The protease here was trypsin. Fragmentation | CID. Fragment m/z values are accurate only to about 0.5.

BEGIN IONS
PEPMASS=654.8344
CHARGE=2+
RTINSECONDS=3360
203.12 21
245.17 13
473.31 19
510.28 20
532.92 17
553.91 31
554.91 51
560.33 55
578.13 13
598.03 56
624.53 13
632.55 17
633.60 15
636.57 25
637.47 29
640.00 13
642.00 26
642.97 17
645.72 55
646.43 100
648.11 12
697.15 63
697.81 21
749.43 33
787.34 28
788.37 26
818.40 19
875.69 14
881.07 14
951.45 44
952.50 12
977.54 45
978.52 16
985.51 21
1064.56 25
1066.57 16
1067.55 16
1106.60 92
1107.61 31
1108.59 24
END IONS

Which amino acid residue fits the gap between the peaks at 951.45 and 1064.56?
Spacing 113.11 -> leucine or isoleucine (L/I), residue mass 113.08.

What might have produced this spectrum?
LMIYEVSNRPS (near certain, 99%)

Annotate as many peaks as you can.
203.12	y2
473.31	y4
560.33	y5
788.37	y7
951.45	y8
1064.56	y9
532.92	y9++
245.17	b2
749.43	b6
1106.60	b9
553.91	b9++
818.40	b7-H2O
645.72	precursor-H2O++
952.50	y8 13C
1107.61	b9 13C

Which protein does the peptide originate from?
Immunoglobulin lambda variable 2-14 (IGLV2-14, P01704), residues 67 to 77 (shared; other genes: 1).

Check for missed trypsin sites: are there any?
No site was missed.

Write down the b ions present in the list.
b2, b6 and b9.

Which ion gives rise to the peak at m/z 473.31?
The identity of the m/z 473.31 peak is y4: the last 4 residues (NRPS), charge 1+.